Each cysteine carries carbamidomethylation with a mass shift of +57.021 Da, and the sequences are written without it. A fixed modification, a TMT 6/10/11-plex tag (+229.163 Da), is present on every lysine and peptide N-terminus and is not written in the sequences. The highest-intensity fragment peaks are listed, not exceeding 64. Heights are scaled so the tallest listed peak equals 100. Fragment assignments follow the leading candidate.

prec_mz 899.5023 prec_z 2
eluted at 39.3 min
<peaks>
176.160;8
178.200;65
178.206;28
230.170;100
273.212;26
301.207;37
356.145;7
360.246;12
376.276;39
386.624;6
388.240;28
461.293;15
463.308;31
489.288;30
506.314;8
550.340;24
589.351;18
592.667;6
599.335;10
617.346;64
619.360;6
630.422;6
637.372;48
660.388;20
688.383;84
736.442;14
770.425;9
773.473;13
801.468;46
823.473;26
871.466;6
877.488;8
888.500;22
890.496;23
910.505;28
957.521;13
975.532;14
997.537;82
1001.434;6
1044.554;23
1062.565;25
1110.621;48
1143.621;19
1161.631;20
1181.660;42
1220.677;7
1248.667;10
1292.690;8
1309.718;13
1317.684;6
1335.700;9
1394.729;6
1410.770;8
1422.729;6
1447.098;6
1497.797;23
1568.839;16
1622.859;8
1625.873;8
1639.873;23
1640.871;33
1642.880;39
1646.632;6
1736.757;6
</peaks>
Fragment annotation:
mz,ion
376.276,y1
463.308,y2
550.340,y3
637.372,y4
736.442,y5
823.473,y6
910.505,y7
997.537,y8
1110.621,y9
1181.660,y10
1309.718,y11
1410.770,y12
1497.797,y13
301.207,b1
388.240,b2
489.288,b3
617.346,b4
688.383,b5
801.468,b6
888.500,b7
975.532,b8
1062.565,b9
1161.631,b10
1248.667,b11
1335.700,b12
1422.729,b13
619.360,y4-H2O
1292.690,y11-NH3
599.335,b4-H2O
871.466,b7-NH3
957.521,b8-H2O
1044.554,b9-H2O
1143.621,b10-H2O
1317.684,b12-H2O
273.212,a1
360.246,a2
461.293,a3
589.351,a4
660.388,a5
773.473,a6
1220.677,a11
1394.729,a13
890.496,precursor-H2O 2+
230.170,intact tag
Peptide call: ASTQALSSSVSSSK
Chance of being right: 0.99
Chemical formula: C69[13C]8H134N18[15N]2O28
Calculated monoisotopic mass: 1796.9886 Da
Explained intensity: 79%
Protein match: DNA damage-binding protein 1 (Ddb1, Q3U1J4)
Taxon: Mus musculus
Observed mass: 1796.990 Da
Peptide ends: one end was not made by the enzyme

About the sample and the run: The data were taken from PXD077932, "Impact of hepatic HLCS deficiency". Source organism: Mus musculus. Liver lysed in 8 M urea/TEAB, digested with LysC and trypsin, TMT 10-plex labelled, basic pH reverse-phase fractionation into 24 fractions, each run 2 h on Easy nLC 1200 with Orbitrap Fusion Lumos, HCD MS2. The sample: run type: fraction series; material: liver; genotype: Hlcs floxed; time: 24 h fasted; tmt mix: eGFP-injected control and iCre-injected Hlcs liver knockout; fraction: 4. Proteins were digested with trypsin. Instrument = Orbitrap Fusion Lumos; fragmentation = HCD.